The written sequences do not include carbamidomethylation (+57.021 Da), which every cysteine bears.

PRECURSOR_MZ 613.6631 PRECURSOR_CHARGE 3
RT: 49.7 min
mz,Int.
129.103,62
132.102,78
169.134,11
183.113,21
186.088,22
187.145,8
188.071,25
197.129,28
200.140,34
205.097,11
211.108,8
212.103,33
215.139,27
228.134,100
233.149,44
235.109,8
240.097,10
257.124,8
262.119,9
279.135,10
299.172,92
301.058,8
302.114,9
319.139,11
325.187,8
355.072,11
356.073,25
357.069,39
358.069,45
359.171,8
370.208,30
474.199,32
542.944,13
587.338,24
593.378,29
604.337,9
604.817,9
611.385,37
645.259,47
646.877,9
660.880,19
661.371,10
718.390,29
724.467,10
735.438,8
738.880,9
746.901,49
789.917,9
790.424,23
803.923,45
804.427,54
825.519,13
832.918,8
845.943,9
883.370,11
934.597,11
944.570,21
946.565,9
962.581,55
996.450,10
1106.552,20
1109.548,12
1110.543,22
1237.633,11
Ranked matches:
  INAAKIITHPNFN[+0.9840]GNTL | fairly confident, 95%
Molecular formula: C82H131N23O25
Cleavages seen: 13 of 16
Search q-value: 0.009
Protein match: Trypsin (P00761)
Organism: Sus scrofa
Precursor neutral mass: 1837.967 Da
Order taken from the database: I1-N2, K5-I6, P10-N11
Annotation: 132.102 = y1; 186.088 = internal-NA; 200.140 = a2; 211.108 = b2-NH3; 212.103 = internal-PN; 215.139 = y2-H2O; 228.134 = b2; 233.149 = y2; 257.124 = internal-NAA; 262.119 = internal-NF; 299.172 = b3; 359.171 = internal-PNF; 370.208 = b4; 474.199 = internal-PNFN[+0.9840]; 587.338 = b11++; 593.378 = b6-H2O; 611.385 = b6; 645.259 = internal-PNFN[+0.9840]GN; 660.880 = b12++; 718.390 = b13++; 724.467 = b7; 746.901 = b14++; 803.923 = b15++; 804.427 = b15++ isotope; 825.519 = b8; 944.570 = b9-H2O; 962.581 = b9; 996.450 = y9-H2O

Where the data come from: Source species: Mus musculus. Sample conditions: strain: Sf9 cells; material: purified protein from culture medium (gel band); genotype: expression of mouse Gm11437-FLAG-His; extract: in-gel digestion. Digestion protease: chymotrypsin. The spectra were recorded on Q Exactive.